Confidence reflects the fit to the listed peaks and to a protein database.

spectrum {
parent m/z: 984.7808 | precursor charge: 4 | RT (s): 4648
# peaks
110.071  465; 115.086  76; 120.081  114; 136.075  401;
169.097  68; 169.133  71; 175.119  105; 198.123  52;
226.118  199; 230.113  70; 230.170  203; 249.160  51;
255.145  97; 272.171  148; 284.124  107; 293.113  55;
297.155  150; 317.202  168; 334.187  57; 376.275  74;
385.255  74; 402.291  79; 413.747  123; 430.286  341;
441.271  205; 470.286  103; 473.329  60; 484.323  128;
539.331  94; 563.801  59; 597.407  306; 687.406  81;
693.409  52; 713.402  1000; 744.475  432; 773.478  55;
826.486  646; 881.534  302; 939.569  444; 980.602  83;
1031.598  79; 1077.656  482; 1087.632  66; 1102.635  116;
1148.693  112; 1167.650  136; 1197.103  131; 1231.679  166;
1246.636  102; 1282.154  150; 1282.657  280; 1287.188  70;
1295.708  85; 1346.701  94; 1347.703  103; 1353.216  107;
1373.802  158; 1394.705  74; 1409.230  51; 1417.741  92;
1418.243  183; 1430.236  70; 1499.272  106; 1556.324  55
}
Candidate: [+229.1629]-SLPADILYEDQQC[+57.0215]LVFRDVAPQAPVHFLVIPR
Reliability: 99%
Also possible: none found
Modifications: a TMT 6/10/11-plex tag on the N-terminus and carbamidomethylation on C13 | Formula: C178[13C]4H284N45[15N]O49S | Calculated mass: 3935.0971 Da | Error: -0.8 ppm | Intensity explained: 92% | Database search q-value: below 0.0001 | Neutral mass: 3935.094 Da
Fragment ions: 110.071 = immonium H, 120.081 = immonium F, 136.075 = immonium Y, 169.097 = int. PA, 175.119 = y(1), 198.123 = int. PQ-CO, 226.118 = int. PQ, 230.170 = whole tag, 255.145 = y(2)-NH3, 272.171 = y(2), 284.124 = int. PAD, 293.113 = int. YE, 297.155 = int. APQ, 317.202 = b(1), 334.187 = int. PVH, 385.255 = y(3), 402.291 = a(2), 430.286 = b(2), 441.271 = y(7)^2+, 484.323 = y(4), 539.331 = y(9)^2+, 597.407 = y(5), 687.406 = y(12)^2+, 693.409 = int. PVHFLV, 713.402 = b(5), 744.475 = y(6), 826.486 = b(6), 881.534 = y(7), 939.569 = b(7), 980.602 = y(8), 1077.656 = y(9), 1087.632 = y(19)^2+, 1102.635 = b(8), 1148.693 = y(10), 1167.650 = y(20)^2+, 1197.103 = b(18)^2+, 1231.679 = b(9), 1246.636 = b(19)^2+, 1282.154 = b(20)^2+, 1282.657 = b(20)^2+ 13C, 1287.188 = y(22)-NH3^2+, 1295.708 = y(22)^2+, 1346.701 = b(10), 1347.703 = b(10) 13C, 1353.216 = y(23)^2+, 1373.802 = y(12), 1394.705 = b(22)^2+, 1409.230 = y(24)-NH3^2+, 1417.741 = y(24)^2+, 1418.243 = y(24)^2+ 13C, 1430.236 = b(23)^2+, 1499.272 = y(25)^2+

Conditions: The sample originates from Mus musculus. Recorded for this sample: strain: C57BL/6N; sex: male and female mixed in TMT set. Peptides were generated by digestion with trypsin. The spectra come from Orbitrap Exploris 240, and fragmentation was by HCD.